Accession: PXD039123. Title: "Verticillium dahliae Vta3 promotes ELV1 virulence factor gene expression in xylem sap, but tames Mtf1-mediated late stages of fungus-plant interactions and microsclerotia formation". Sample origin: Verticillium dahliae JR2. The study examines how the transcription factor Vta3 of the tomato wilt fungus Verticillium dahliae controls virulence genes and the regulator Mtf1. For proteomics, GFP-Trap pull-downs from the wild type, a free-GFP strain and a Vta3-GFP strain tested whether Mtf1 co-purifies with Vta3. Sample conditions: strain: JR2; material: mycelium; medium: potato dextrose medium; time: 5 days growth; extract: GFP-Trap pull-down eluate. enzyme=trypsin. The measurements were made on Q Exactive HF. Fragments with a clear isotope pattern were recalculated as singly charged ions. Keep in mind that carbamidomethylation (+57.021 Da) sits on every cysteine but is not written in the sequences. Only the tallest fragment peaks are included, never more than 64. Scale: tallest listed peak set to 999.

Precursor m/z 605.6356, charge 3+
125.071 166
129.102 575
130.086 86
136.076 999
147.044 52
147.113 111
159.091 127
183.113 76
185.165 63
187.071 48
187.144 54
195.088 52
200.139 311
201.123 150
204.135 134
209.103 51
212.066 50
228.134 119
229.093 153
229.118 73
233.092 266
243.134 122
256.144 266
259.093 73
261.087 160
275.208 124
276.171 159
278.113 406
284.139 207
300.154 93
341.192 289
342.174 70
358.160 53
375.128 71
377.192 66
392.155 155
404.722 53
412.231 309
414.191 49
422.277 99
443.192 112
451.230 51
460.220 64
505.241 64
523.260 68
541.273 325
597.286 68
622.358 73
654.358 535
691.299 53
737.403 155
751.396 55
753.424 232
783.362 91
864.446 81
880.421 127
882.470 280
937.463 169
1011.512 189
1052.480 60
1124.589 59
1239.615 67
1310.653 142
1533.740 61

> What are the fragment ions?
y1+ +K = 147.11, y2+ +G = 204.14, y3+ +H = 341.19, y4+ +A = 412.23, y5+ +E = 541.27, y6+ +L = 654.36, y7+ +V = 753.42, y8+ +E = 882.47, y9+ +E = 1011.51, y10+ +L = 1124.59, y11+ +D = 1239.62, y12+ +A = 1310.65, b2+ +YN = 278.11, b3+ +N = 392.16, b4+ +I = 505.24, b6+ +AD = 691.30, y1-H2O+ = 129.10, y1-NH3+ = 130.09, y5-H2O+ = 523.26, y8-H2O+ = 864.45, b2-NH3+ = 261.09, b3-NH3+ = 375.13, int(AD) = 187.07, int(HG) = 195.09, int(NI-CO) = 200.14, int(DL-CO) = 201.12, int(AH) = 209.10, int(NI) = 228.13, int(NN) = 229.09, int(DL) = 229.12, int(LE) = 243.13, int(EE) = 259.09, int(IAD) = 300.15, int(DLE) = 358.16, int(LEAH) = 451.23, Imm-Y = 136.08

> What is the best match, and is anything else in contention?
YNNIADLEEVLEAHGK
Match confidence: 0.99

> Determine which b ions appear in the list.
b2, b3, b4 and b6.

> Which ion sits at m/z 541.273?
m/z 541.273 is due to y5+, that is, the last 5 residues (EAHGK), charge 1+.